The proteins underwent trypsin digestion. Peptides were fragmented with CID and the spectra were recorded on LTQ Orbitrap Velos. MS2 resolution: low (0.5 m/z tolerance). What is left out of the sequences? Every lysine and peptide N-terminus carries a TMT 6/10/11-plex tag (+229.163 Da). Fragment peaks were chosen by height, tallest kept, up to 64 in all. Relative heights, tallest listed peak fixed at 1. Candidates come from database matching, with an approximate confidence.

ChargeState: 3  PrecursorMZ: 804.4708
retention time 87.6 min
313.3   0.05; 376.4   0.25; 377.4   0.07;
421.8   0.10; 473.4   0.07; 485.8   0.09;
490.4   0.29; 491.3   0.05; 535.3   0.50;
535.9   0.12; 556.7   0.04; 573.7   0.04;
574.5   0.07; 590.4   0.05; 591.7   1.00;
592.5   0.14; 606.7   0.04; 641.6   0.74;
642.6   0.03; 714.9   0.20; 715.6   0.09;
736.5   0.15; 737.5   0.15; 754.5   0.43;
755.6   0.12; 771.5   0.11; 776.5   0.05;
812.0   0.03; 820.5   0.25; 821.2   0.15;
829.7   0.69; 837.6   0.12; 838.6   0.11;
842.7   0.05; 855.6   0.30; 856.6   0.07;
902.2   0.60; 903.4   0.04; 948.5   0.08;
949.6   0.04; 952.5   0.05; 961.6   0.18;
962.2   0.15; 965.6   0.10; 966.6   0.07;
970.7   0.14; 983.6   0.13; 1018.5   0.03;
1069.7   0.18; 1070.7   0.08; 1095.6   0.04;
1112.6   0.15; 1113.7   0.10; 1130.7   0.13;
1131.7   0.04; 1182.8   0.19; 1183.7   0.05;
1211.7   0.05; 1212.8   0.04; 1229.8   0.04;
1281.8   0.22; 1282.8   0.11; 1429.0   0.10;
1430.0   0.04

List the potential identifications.
IIDTVAQVIVFQTYTNK
Match probability: 0.99
Runners-up: n/a

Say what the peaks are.
376.4 [y1], 377.4 [y1 isotope], 473.4 [y2-NH3], 490.4 [y2], 491.3 [y2 isotope], 535.3 [b8++], 574.5 [y3-NH3], 591.7 [b9++ or y3], 641.6 [b10++], 714.9 [b11++], 736.5 [y4-H2O], 737.5 [y4-NH3], 754.5 [y4], 755.6 [y4 isotope], 771.5 [b5], 776.5 [y11-H2O++], 821.2 [y12++], 829.7 [b13++], 837.6 [y5-H2O], 842.7 [b6], 855.6 [y5], 856.6 [y5 isotope], 902.2 [b14-H2O++], 961.6 [b15++], 965.6 [y6-H2O], 970.7 [b7], 983.6 [y6], 1069.7 [b8], 1070.7 [b8 isotope], 1112.6 [y7-H2O], 1113.7 [y7-H2O isotope], 1130.7 [y7], 1131.7 [y7 isotope], 1182.8 [b9], 1183.7 [b9 isotope], 1211.7 [y8-H2O], 1229.8 [y8], 1281.8 [b10], 1282.8 [b10 isotope], 1429.0 [b11], 1430.0 [b11 isotope]

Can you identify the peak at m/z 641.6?
The identity of the m/z 641.6 peak is b10++: the first 10 residues (IIDTVAQVIV), charge 2+.

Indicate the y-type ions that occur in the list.
y1, y2, y4, y5, y6, y7, y8 and y12.

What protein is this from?
Protein mono-ADP-ribosyltransferase PARP4 (PARP4, Q9UKK3), residues 632 to 648.

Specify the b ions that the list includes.
b5, b6, b7, b8, b9, b10, b11, b13 and b15.